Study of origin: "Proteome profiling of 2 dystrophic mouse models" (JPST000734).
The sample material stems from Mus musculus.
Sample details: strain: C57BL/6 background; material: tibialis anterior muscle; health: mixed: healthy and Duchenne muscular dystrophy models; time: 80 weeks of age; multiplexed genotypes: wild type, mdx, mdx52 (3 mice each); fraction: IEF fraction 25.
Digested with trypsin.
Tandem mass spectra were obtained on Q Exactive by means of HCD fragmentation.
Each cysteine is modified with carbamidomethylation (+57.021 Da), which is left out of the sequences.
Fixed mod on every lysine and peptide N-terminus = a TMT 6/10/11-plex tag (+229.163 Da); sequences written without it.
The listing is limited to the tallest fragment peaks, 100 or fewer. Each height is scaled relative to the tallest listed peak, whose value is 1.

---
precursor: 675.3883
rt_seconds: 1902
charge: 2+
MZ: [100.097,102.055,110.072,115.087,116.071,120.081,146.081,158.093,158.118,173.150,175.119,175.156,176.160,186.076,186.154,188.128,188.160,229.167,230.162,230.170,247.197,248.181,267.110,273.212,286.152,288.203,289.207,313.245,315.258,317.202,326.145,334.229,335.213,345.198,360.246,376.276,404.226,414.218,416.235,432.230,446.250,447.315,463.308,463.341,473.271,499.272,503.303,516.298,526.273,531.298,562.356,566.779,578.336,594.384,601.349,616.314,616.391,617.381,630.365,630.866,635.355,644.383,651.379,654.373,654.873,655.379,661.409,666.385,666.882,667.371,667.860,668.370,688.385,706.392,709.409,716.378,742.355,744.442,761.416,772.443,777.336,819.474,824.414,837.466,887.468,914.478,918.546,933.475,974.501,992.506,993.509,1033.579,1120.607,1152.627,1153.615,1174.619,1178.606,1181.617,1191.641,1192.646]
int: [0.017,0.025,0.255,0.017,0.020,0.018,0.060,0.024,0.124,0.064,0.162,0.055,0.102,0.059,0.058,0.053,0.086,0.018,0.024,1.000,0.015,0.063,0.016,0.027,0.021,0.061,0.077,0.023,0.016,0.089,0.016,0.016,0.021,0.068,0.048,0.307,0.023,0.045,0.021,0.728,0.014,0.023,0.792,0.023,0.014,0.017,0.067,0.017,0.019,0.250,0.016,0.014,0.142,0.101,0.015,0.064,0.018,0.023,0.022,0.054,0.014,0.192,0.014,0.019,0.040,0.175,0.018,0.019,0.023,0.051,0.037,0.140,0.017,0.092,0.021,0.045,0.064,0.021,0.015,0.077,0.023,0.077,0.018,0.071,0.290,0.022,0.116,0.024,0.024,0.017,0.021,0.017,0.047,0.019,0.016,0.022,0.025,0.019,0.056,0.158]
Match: SDVLQDSK
Confidence: 0.99
Also possible: none
Modified residues: only the fixed ones
Formula: C52[13C]8H102N12[15N]2O20
Precursor error: +1.2 ppm
Intensity explained: 57%
Backbone bonds with an ion: 7 of 7
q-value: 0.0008
Precursor neutral mass: 1348.762 Da
Peak labels: 230.170: cleaved tag; 289.207: a1; 317.202: b1; 376.276: y1; 414.218: b2-H2O; 432.230: b2; 463.308: y2; 503.303: a3; 531.298: b3; 578.336: y3; 616.391: a4; 644.383: b4; 666.385: prec-H2O 2+; 666.882: prec-H2O 2+ iso1; 688.385: y4-H2O; 706.392: y4; 744.442: a5; 772.443: b5; 819.474: y5; 887.468: b6; 918.546: y6; 974.501: b7; 1033.579: y7